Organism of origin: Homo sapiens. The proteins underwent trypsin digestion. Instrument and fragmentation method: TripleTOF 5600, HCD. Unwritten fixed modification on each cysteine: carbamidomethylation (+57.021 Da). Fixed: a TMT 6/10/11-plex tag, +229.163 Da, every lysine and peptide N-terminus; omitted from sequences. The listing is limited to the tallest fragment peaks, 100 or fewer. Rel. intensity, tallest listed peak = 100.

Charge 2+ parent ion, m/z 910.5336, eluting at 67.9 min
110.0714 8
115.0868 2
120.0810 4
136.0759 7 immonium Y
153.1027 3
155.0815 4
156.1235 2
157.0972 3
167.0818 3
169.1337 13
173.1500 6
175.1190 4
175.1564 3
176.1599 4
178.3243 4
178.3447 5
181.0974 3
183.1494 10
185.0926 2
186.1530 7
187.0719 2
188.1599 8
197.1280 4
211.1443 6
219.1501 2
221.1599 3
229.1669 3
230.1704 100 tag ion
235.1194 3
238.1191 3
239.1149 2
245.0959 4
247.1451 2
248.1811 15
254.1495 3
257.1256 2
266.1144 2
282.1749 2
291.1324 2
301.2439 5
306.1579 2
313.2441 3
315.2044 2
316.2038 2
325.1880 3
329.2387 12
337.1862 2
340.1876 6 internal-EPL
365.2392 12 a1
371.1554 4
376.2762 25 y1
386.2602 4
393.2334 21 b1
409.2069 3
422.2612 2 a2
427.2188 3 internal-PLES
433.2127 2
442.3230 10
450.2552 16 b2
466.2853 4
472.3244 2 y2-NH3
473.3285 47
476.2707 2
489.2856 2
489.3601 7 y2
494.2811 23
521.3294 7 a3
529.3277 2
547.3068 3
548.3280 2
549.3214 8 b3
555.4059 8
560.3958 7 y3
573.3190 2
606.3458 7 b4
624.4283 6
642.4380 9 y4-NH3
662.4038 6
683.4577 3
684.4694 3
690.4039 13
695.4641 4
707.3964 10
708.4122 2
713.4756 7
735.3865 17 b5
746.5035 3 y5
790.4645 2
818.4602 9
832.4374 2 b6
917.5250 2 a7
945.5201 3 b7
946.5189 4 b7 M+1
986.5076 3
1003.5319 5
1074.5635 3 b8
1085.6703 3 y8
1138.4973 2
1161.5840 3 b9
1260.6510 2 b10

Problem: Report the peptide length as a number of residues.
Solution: Residues: 13.

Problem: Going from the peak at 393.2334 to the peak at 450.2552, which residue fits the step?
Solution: The difference is 57.0218, which corresponds to glycine (G), residue mass 57.0215.

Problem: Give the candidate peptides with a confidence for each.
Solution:
1. YGVGEPLESVAIK (99%)

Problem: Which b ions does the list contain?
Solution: b1, b2, b3, b4, b5, b6, b7, b8, b9 and b10.

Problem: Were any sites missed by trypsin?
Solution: No missed cleavages.

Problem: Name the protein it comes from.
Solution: Titin (TTN, Q8WZ42), residues 26890 to 26902.

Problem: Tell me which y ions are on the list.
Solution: y1, y2, y3, y5 and y8.